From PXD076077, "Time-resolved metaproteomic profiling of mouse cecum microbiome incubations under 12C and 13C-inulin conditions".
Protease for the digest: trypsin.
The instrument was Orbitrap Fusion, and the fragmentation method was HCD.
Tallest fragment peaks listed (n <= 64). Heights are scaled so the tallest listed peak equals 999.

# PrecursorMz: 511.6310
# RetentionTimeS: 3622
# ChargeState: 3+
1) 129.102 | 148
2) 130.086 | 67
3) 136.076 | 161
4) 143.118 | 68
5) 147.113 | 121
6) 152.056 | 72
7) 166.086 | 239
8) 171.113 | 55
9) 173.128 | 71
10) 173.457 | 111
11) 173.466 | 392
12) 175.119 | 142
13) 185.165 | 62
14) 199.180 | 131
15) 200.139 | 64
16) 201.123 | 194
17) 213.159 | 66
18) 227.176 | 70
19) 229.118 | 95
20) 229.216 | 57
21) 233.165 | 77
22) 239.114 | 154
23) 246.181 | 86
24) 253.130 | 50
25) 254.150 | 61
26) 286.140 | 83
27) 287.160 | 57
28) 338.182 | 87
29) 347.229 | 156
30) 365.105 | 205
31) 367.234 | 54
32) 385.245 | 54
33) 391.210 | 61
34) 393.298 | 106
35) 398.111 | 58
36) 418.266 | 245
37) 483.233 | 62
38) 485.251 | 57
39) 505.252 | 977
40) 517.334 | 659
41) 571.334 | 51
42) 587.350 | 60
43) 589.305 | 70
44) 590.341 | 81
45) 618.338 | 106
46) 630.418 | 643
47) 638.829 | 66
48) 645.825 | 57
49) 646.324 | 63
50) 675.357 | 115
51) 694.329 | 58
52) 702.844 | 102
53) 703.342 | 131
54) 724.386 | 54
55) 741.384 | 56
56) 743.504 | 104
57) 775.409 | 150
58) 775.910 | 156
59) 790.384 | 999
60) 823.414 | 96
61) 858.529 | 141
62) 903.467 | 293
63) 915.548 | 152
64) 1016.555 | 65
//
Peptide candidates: unknown
Precursor neutral mass: 1531.871 Da